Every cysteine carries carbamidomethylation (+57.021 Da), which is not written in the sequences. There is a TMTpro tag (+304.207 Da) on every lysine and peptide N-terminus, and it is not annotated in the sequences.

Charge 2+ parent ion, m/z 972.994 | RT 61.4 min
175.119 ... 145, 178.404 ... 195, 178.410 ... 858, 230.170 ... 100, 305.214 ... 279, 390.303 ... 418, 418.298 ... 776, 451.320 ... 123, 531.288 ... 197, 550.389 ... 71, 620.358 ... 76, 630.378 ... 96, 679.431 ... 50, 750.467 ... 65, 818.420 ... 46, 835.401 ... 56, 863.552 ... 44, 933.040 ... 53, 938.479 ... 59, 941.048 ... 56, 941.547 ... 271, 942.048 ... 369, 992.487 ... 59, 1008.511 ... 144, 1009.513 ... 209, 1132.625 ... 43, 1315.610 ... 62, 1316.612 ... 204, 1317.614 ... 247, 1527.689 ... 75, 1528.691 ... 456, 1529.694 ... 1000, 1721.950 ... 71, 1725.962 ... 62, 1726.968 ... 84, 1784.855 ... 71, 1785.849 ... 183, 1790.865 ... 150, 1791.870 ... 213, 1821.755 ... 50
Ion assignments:
y1 175.119
y4 531.288
y9 1008.511
y11 1315.610
y13 1527.689
b1 418.298
b3 630.378
a1 390.303
tag ion 305.214
Peptide call: IPDFCPPAPDQIDR (0.90)
Mods: only the fixed ones
Elemental formula: C80[13C]7H134N20[15N]2O26S
Theoretical neutral mass: 1943.9736 Da
Share of listed intensity explained: 28%
Bond coverage: 5 of 13
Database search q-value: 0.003
Protein match: Dual specificity protein phosphatase 23 (DUSP23, Q9BVJ7)
Protein positions: 63-76
Organism: Homo sapiens
Order taken from the database: P2-D3, F4-C5, P6-D10, Q11-D13

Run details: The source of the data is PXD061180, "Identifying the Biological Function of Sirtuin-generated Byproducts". Organism of origin: Homo sapiens. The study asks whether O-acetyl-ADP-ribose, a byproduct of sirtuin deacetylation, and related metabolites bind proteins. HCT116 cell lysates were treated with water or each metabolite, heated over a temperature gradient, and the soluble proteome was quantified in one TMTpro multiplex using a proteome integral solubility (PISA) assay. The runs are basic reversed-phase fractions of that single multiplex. The sample: strain: HCT116; material: cell lysate; extract: soluble fraction after 48-58 °C heat gradient; multiplexed treatments: water control, O-acetyl-ADP-ribose, ADP-ribose, nicotinamide, NAD, AMP (1 mM each). Digestion: trypsin. Fragment spectra were generated by HCD and measured on Orbitrap Fusion Lumos.